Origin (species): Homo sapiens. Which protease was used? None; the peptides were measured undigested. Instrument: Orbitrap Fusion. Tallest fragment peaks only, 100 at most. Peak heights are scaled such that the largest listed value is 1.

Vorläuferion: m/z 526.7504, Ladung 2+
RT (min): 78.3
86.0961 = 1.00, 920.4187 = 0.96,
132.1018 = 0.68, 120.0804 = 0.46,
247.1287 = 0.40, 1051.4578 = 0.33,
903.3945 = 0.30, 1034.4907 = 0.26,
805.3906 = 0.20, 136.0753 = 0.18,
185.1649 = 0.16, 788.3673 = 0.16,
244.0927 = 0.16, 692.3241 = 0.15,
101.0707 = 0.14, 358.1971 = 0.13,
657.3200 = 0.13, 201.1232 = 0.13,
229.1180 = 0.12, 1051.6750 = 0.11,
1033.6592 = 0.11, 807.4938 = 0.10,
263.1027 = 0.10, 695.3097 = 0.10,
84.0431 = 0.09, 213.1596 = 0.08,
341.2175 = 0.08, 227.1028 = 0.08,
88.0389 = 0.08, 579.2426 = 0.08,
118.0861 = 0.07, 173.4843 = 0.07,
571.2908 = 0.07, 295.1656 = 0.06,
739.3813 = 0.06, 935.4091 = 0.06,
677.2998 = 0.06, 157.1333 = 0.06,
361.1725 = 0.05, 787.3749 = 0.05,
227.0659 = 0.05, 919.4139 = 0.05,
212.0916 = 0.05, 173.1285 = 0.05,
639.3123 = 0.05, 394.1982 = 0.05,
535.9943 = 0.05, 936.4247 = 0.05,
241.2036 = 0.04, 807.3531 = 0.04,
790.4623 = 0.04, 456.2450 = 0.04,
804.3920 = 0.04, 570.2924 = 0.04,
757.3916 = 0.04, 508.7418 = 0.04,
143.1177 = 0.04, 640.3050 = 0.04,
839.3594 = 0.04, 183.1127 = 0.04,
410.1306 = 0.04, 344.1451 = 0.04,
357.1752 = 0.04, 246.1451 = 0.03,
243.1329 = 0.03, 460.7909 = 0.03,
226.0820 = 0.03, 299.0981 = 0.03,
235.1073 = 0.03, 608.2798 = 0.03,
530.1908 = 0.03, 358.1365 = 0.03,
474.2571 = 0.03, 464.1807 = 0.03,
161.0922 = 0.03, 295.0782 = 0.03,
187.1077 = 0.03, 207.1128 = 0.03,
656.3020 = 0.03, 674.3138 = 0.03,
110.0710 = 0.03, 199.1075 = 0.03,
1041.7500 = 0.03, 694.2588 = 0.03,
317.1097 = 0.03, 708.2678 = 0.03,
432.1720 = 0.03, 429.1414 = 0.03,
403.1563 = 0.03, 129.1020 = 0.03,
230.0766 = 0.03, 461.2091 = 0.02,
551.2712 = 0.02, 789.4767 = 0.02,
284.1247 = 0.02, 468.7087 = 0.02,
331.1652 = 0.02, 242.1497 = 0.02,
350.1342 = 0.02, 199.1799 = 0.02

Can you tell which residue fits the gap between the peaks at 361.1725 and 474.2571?
Measured gap 113.0846 versus residue mass 113.0841: a match to leucine or isoleucine (L/I).

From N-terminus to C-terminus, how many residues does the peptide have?
It contains 9 residues.

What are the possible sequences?
#1 STQDFLDQV 90%
#2 NESTLFDQV 10%
The evidence is split between these peptides.

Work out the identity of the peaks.
86.0961 L/I immonium, 120.0804 F immonium, 692.3241 b6, 101.0707 Q immonium, 229.1180 y2-17, 84.0431 Q-17 immonium, 88.0389 D immonium, 579.2426 b5, 118.0861 y1, 935.4091 b8, 361.1725 y3, 807.3531 b7, 456.2450 y4-18, 344.1451 y3-17, 357.1752 internal LDQ, 246.1451 y2, 474.2571 y4, 161.0922 a2, 674.3138 b6-18, 432.1720 b4
Probably co-isolated: VLQDNSFDL/2 at m/z 525.76, with 132.1018 y1, 213.1596 b2, 247.1287 y2, 341.2175 b3, 394.1982 y3, 570.2924 b5, 657.3200 b6, 804.3920 b7, 919.4139 b8